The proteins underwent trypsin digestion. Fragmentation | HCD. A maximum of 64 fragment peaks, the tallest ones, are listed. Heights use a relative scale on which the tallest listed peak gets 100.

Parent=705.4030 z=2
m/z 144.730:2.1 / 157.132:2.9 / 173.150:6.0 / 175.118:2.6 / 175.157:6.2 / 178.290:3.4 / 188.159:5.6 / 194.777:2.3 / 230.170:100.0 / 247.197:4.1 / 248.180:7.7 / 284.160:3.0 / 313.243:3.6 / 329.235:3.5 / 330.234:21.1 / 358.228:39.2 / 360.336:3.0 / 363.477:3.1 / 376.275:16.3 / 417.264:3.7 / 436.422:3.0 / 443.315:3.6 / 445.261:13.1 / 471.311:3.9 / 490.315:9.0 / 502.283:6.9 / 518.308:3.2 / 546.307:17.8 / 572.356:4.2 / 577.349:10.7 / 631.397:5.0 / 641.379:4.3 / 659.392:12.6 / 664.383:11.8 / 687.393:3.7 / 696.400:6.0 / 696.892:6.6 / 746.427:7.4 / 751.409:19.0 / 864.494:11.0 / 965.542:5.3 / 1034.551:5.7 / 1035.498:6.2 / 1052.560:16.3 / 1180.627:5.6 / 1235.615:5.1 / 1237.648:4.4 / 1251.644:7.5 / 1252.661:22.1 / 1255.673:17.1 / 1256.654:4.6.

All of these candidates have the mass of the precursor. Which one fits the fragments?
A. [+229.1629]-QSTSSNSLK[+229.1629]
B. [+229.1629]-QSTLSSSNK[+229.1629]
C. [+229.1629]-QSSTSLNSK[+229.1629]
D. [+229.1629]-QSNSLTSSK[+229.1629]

Final answer: B, [+229.1629]-QSTLSSSNK[+229.1629].

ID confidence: confident, 99%
Labelled peaks: tag ion = 230.170, a1 = 330.234, b1 = 358.228, y1 = 376.275, a2 = 417.264, b2 = 445.261, y2 = 490.315, a3 = 518.308, b3 = 546.307, y3 = 577.349, a4 = 631.397, b4-H2O = 641.379, b4 = 659.392, y4 = 664.383, precursor-H2O++ = 696.400, precursor-NH3++ = 696.892, b5 = 746.427, y5 = 751.409, y6 = 864.494, y7 = 965.542, y8 = 1052.560